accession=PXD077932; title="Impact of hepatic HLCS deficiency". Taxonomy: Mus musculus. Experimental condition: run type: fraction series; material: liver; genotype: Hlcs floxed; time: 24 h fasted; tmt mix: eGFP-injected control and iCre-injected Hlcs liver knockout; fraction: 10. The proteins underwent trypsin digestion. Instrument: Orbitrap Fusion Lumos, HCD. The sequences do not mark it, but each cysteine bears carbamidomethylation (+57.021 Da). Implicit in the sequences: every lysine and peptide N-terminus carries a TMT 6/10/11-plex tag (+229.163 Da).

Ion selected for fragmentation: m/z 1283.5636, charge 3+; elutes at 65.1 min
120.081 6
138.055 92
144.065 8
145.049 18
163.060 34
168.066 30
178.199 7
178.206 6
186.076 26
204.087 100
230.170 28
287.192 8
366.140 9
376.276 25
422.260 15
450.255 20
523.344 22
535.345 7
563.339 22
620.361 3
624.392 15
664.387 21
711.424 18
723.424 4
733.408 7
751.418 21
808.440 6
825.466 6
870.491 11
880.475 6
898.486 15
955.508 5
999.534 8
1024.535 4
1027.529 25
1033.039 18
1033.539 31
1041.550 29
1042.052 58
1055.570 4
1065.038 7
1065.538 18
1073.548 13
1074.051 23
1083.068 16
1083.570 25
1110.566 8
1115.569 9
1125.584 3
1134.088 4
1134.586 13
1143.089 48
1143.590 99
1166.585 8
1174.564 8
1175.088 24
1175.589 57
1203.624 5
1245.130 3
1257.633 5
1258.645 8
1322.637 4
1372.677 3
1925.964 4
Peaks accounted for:
m/z 376.276: y1
m/z 523.344: y2
m/z 624.392: y3
m/z 711.424: y4
m/z 825.466: y5
m/z 287.192: b1
m/z 450.255: b2
m/z 563.339: b3
m/z 664.387: b4
m/z 751.418: b5
m/z 898.486: b6
m/z 1027.529: b7
m/z 1174.564: b8
m/z 808.440: y5-NH3
m/z 955.508: y6-NH3
m/z 1055.570: y7-CH4SO
m/z 733.408: b5-H2O
m/z 880.475: b6-H2O
m/z 1110.566: b8-CH4SO
m/z 1257.633: b9-CH4SO
m/z 422.260: a2
m/z 535.345: a3
m/z 723.424: a5
m/z 870.491: a6
m/z 999.534: a7
m/z 138.055: ox HexNAc fragment
m/z 144.065: ox HexNAc fragment
m/z 168.066: ox HexNAc-2H2O
m/z 186.076: ox HexNAc-H2O
m/z 204.087: ox HexNAc
m/z 366.140: ox HexHexNAc
m/z 1073.548: Y0^2
m/z 1175.088: Y1^2
m/z 120.081: immonium F
m/z 230.170: whole tag
m/z 1074.051: Y0^2 13C
m/z 1175.589: Y1^2 13C
Top hit: GYLTSFEM(ox)FN(HexNAc2Hex8)STFK (confidence 90%)
Mods: oxidation on M8 and an N-glycan of composition HexNAc2Hex8 on N10
Calculated mass: 3847.6672 Da
Precursor error: +0.5 ppm
Explained intensity: 60%
Backbone bonds with an ion: 13 of 13
Protein match: Ectonucleoside triphosphate diphosphohydrolase 5 (Entpd5, Q9WUZ9)
Residues: 222-235
Organism: Mus musculus